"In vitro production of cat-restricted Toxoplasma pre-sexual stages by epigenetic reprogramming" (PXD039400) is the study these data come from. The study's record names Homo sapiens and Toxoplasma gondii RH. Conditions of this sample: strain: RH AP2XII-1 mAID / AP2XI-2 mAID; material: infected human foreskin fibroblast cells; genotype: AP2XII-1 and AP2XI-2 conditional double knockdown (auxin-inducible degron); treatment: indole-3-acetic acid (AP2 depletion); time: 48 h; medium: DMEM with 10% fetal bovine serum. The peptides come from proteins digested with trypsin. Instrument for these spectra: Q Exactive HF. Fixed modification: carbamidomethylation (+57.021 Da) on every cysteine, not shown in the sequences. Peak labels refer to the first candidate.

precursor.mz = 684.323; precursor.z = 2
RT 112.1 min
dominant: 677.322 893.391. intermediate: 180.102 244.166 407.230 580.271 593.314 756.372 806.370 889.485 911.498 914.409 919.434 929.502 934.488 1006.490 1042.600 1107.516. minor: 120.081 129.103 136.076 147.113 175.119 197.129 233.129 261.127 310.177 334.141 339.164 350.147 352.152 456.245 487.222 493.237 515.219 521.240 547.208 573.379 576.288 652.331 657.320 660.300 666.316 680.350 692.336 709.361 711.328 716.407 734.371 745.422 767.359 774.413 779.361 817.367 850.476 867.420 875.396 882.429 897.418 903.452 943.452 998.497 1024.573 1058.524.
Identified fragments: y1 at 147.113, y2 at 310.177, y3 at 407.230, y4 at 593.314, y5 at 756.372, y6 at 919.434, y8 at 1107.516, b2 at 261.127, y1-H2O at 129.103, y4-NH3 at 576.288, b2-CH4SO at 197.129, b7-CH4SO at 897.418, a2 at 233.129, int. STY-H2O at 334.141, int. STY at 352.152, int. STYY at 515.219, Imm-Y at 136.076
First choice: LM[Oxidation]STYYWPYK
Estimated confidence: 99%
Could also be: none found
Mods: oxidation on M2; Chemical formula: C67H90N12O17S; Calculated monoisotopic mass: 1366.6268 Da; Backbone bonds with an ion: 7 of 9; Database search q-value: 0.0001; Measured neutral mass: 1366.631 Da